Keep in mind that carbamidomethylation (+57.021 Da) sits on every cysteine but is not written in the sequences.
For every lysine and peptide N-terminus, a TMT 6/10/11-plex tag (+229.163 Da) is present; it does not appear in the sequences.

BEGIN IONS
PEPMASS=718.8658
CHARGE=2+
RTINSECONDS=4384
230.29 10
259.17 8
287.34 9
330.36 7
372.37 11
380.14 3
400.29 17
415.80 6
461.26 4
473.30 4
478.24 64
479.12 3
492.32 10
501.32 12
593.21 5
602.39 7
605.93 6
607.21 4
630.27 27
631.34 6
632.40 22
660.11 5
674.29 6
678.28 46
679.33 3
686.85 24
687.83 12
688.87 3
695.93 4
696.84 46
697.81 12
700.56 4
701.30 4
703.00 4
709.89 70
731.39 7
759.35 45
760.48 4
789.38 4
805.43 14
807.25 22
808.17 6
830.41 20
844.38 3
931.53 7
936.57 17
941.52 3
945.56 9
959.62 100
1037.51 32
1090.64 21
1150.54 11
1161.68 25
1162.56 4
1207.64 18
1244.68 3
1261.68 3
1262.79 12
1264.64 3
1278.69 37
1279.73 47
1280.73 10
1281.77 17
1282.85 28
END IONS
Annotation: 478.24 [y4]; 607.21 [y5 +E]; 678.28 [y6 +A]; 807.25 [y7 +E]; 936.57 [y8 +E]; 1037.51 [y9 +T]; 1150.54 [y10 +L]; 287.34 [b1 +G]; 400.29 [b2 +L]; 501.32 [b3 +T]; 630.27 [b4 +E]; 759.35 [b5 +E]; 830.41 [b6 +A]; 959.62 [b7 +E]; 1090.64 [b8 +M]; 1161.68 [b9 +A]; 1262.79 [b10 +T]; 461.26 [y4-NH3]; 789.38 [y7-H2O]; 941.52 [b7-H2O]; 1244.68 [b10-H2O]; 372.37 [a2]; 473.30 [a3]; 602.39 [a4]; 731.39 [a5]; 931.53 [a7]; 709.89 [precursor-H2O++]; 479.12 [y4 13C]; 631.34 [b4 13C]; 679.33 [y6 13C]; 760.48 [b5 13C]; 808.17 [y7 13C]; 1162.56 [b9 13C]
Rank 1: GLTEEAEMATR - 99%
PTMs: only the fixed ones
Chemical formula: C56[13C]4H102N15[15N]O22S
Calculated mass: 1435.7180 Da
Precursor error: -0.7 ppm
Bonds covered: 10 of 10
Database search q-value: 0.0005
Species: Paratrimastix pyriformis
Measured neutral mass: 1435.717 Da
Order not shown by the fragments: none

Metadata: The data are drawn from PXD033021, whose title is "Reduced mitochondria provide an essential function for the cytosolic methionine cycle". Organism: Paratrimastix pyriformis. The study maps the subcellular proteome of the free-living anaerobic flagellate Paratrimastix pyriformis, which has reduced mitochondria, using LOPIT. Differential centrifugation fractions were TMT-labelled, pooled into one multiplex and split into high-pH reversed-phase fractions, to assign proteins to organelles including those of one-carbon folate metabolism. Sample conditions: material: cells; tmt channels: differential centrifugation subcellular fractions (LOPIT). Cleavage enzyme: trypsin. Which instrument and fragmentation? Orbitrap Fusion and CID. Fragments were measured at unit resolution, so match them within 0.5 m/z.